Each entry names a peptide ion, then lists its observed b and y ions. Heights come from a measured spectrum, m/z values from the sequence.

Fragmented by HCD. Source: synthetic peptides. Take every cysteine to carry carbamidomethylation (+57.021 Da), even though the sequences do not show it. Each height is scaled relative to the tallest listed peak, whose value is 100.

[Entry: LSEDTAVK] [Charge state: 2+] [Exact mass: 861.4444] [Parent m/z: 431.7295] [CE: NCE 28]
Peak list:
    (147.113 11) <y1>
    (201.123 18) <b2>
    (246.181 3) <y2>
    (317.218 3) <y3>
    (375.187 2) <y7++>
    (418.266 7) <y4>
    (533.293 10) <y5>
    (662.336 47) <y6>
    (749.368 100) <y7>

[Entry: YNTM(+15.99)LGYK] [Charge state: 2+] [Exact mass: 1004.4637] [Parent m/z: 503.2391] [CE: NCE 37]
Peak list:
    (147.113 62) <y1>
    (278.114 35) <b2>
    (310.176 43) <y2>
    (367.198 100) <y3>
    (379.161 4) <b3>
    (480.282 82) <y4>
    (627.317 23) <y5>
    (728.365 41) <y6>
    (842.408 26) <y7>

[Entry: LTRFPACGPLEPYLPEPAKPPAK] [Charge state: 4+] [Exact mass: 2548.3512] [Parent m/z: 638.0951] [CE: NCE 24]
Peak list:
    (147.113 2) <y1>
    (215.139 2) <b2>
    (259.658 1) <b4++>
    (308.184 4) <b5++>
    (315.203 1) <y3>
    (343.703 5) <b6++>
    (354.724 25) <y7++>
    (371.240 5) <b3>
    (412.255 28) <y4>
    (419.245 1) <y8++>
    (423.718 7) <b7++>
    (436.583 33) <y12+++>
    (452.229 21) <b8++>
    (467.771 43) <y9++>
    (500.755 28) <b9++>
    (518.309 8) <b4>
    (524.313 18) <y10++>
    (540.350 2) <y5>
    (549.643 15) <y15+++>
    (557.297 18) <b10++>
    (568.650 4) <y16+++>
    (605.845 4) <y11++>
    (611.388 2) <y6>
    (621.819 36) <b11++>
    (621.994 1) <y17+++>
    (654.372 100) <y12++>
    (670.345 7) <b12++>
    (686.398 20) <b6>
    (708.440 43) <y7>
    (713.375 6) <b19+++>
    (718.893 17) <y13++>
    (727.047 1) <y20+++>
    (751.877 12) <b13++>
    (775.435 5) <y14++>
    (779.080 1) <y21+++>
    (808.419 7) <b14++>
    (812.763 1) <y22+++>
    (823.961 15) <y15++>
    (837.483 3) <y8>
    (846.429 19) <b7>
    (852.472 14) <y16++>
    (903.451 34) <b8>
    (932.487 3) <y17++>
    (934.536 62) <y9>
    (1000.503 1) <b9>
    (1047.620 5) <y10>
    (1113.587 6) <b10>
    (1210.683 1) <y11>
    (1242.630 12) <b11>

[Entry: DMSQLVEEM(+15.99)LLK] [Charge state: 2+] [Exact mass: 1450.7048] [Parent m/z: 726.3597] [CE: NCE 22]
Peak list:
    (147.113 25) <y1>
    (247.075 26) <b2>
    (260.197 10) <y2>
    (334.107 10) <b3>
    (373.281 8) <y3>
    (462.165 20) <b4>
    (520.316 15) <y4>
    (559.810 10) <y9++>
    (575.249 41) <b5>
    (603.326 50) <y10++>
    (649.359 17) <y5>
    (674.318 32) <b6>
    (778.401 66) <y6>
    (877.470 100) <y7>
    (990.554 59) <y8>
    (1118.613 7) <y9>
    (1192.522 12) <b10>
    (1205.645 37) <y10>
    (1305.606 8) <b11>

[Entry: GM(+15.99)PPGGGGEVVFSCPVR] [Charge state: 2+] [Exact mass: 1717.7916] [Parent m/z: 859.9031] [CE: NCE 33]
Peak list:
    (175.119 2) <y1>
    (205.064 4) <b2>
    (302.117 1) <b3>
    (371.240 1) <y3>
    (399.170 1) <b4>
    (456.191 1) <b5>
    (513.213 1) <b6>
    (531.271 1) <y4>
    (570.234 1) <b7>
    (618.303 2) <y5>
    (660.822 1) <y13++>
    (709.348 17) <y14++>
    (757.875 100) <y15++>
    (765.371 5) <y6>
    (864.440 5) <y7>
    (963.508 3) <y8>
    (1092.551 1) <y9>
    (1149.572 1) <y10>
    (1206.594 2) <y11>
    (1263.615 2) <y12>
    (1320.636 4) <y13>
    (1417.689 6) <y14>
    (1514.742 3) <y15>

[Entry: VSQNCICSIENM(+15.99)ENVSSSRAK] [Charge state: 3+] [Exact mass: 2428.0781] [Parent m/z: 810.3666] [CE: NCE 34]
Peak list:
    (147.113 7) <y1>
    (187.108 15) <b2>
    (218.150 6) <y2>
    (315.166 4) <b3>
    (374.251 8) <y3>
    (429.209 10) <b4>
    (461.283 13) <y4>
    (548.315 26) <y5>
    (562.772 6) <y10++>
    (589.240 7) <b5>
    (619.793 4) <y11++>
    (635.347 100) <y6>
    (684.315 10) <y12++>
    (702.324 5) <b6>
    (734.416 27) <y7>
    (740.857 7) <y13++>
    (784.373 14) <y14++>
    (848.458 42) <y8>
    (864.388 27) <y15++>
    (920.930 12) <y16++>
    (977.501 34) <y9>
    (1000.945 8) <y17++>
    (1057.967 11) <y18++>
    (1106.475 4) <b19++>
    (1124.536 11) <y10>
    (1238.579 19) <y11>
    (1367.622 21) <y12>
    (1727.769 7) <y15>

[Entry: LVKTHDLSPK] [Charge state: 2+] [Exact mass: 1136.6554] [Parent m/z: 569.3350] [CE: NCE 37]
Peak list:
    (147.113 23) <y1>
    (213.160 14) <b2>
    (244.166 100) <y2>
    (331.198 27) <y3>
    (341.255 2) <b3>
    (347.698 2) <b6++>
    (348.687 11) <y6++>
    (399.211 11) <y7++>
    (442.302 9) <b4>
    (444.282 27) <y4>
    (447.756 2) <b8++>
    (463.259 47) <y8++>
    (512.793 15) <y9++>
    (559.309 26) <y5>
    (579.361 3) <b5>
    (694.388 11) <b6>
    (696.367 47) <y6>
    (797.415 75) <y7>
    (807.472 2) <b7>
    (894.504 9) <b8>
    (925.510 61) <y8>
    (1024.579 7) <y9>

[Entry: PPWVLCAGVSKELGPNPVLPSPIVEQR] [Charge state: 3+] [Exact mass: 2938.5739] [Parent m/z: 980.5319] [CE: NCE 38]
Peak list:
    (175.119 15) <y1>
    (195.113 7) <b2>
    (266.148 2) <y4++>
    (303.178 39) <y2>
    (371.216 6) <y6++>
    (381.192 31) <b3>
    (414.732 1) <y7++>
    (432.220 7) <y3>
    (463.259 3) <y8++>
    (480.261 36) <b4>
    (519.801 1) <y9++>
    (531.289 8) <y4>
    (593.345 20) <b5>
    (598.318 1) <b11++>
    (617.861 1) <y11++>
    (644.373 2) <y5>
    (662.840 7) <b12++>
    (719.382 2) <b13++>
    (723.409 1) <y13++>
    (741.425 13) <y6>
    (747.892 2) <b14++>
    (753.375 7) <b6>
    (796.419 4) <b15++>
    (824.412 7) <b7>
    (828.457 7) <y7>
    (853.440 3) <b16++>
    (881.434 10) <b8>
    (901.967 2) <b17++>
    (925.510 100) <y8>
    (951.501 1) <b18++>
    (980.502 16) <b9>
    (1038.594 27) <y9>
    (1058.592 1) <y20++>
    (1067.534 7) <b10>
    (1137.663 8) <y10>
    (1195.629 3) <b11>
    (1234.715 38) <y11>
    (1324.672 4) <b12>
    (1348.758 4) <y12>
    (1437.756 2) <b13>
    (1445.811 8) <y13>
    (1494.777 2) <b14>
    (1502.833 10) <y14>
    (1615.917 2) <y15>
    (1744.959 1) <y16>

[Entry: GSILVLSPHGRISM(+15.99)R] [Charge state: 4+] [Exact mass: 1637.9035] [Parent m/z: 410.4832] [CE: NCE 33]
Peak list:
    (145.061 7) <b2>
    (175.119 27) <y1>
    (258.145 10) <b3>
    (323.840 11) <y8+++>
    (352.850 3) <y9+++>
    (368.200 3) <y6++>
    (371.229 5) <b4>
    (436.730 7) <y7++>
    (485.256 35) <y8++>
    (528.772 57) <y9++>
    (585.314 100) <y10++>
    (634.848 27) <y11++>
    (659.385 8) <b13++>
    (691.390 5) <y12++>

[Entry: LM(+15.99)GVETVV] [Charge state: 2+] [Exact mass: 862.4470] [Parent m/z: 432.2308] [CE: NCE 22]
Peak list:
    (118.086 100) <y1>
    (417.217 15) <b4>
    (647.307 56) <b6>
    (746.375 31) <b7>

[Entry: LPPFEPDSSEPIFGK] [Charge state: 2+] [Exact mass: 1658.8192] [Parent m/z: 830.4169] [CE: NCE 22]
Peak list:
    (147.113 1) <y1>
    (204.134 4) <y2>
    (211.144 22) <b2>
    (308.197 2) <b3>
    (351.203 4) <y3>
    (455.265 3) <b4>
    (538.767 1) <y10++>
    (561.340 7) <y5>
    (584.308 25) <b5>
    (690.382 1) <y6>
    (725.348 29) <y13++>
    (773.875 100) <y14++>
    (777.414 1) <y7>
    (796.388 2) <b7>
    (864.446 4) <y8>
    (1076.526 33) <y10>
    (1099.494 4) <b10>
    (1205.568 4) <y11>
    (1309.631 3) <b12>
    (1352.637 3) <y12>
    (1449.690 39) <y13>
    (1456.699 2) <b13>
    (1513.721 1) <b14>

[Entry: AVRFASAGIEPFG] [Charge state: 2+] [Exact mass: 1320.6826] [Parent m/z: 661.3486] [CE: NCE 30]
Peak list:
    (171.113 1) <b2>
    (223.108 27) <y2>
    (320.160 100) <y3>
    (327.214 2) <b3>
    (352.198 1) <b7++>
    (380.709 2) <b8++>
    (437.251 2) <b9++>
    (449.203 4) <y4>
    (474.282 1) <b4>
    (501.772 2) <b10++>
    (545.319 2) <b5>
    (550.298 2) <b11++>
    (623.833 1) <b12++>
    (632.352 2) <b6>
    (690.346 1) <y7>
    (703.389 4) <b7>
    (760.410 13) <b8>
    (873.494 17) <b9>
    (1002.537 81) <b10>
    (1151.584 1) <y11>